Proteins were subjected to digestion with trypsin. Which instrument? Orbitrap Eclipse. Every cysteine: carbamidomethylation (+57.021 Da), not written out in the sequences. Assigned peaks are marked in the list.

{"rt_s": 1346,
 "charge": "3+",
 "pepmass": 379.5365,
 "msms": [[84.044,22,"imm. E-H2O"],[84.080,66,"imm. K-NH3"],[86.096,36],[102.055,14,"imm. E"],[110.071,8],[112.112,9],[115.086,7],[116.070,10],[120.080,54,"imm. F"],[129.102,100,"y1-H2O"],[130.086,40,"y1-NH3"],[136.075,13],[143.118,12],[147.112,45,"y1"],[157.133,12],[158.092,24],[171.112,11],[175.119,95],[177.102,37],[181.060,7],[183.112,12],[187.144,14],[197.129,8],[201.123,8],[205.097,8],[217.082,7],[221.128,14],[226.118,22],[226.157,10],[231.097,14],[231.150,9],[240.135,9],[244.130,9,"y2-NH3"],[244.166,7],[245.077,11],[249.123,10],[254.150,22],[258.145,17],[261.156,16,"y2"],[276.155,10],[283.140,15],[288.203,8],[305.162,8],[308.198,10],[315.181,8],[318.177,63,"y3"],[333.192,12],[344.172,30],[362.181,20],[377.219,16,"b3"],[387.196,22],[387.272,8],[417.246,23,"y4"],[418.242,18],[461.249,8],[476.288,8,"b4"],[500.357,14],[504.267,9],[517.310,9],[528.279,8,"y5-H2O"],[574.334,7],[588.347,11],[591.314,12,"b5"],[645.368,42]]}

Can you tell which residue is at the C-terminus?
Residue: lysine (K).

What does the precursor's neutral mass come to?
Result 1135.588 Da; calc: (m/z − 1.00728) × 3.

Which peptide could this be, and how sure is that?
KTFVDEVGNK [near certain, 99%]

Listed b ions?
b3, b4 and b5.

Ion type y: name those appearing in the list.
y1, y2, y3 and y4.

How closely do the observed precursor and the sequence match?
Calculated m/z: 379.5364; error: +0.3 ppm.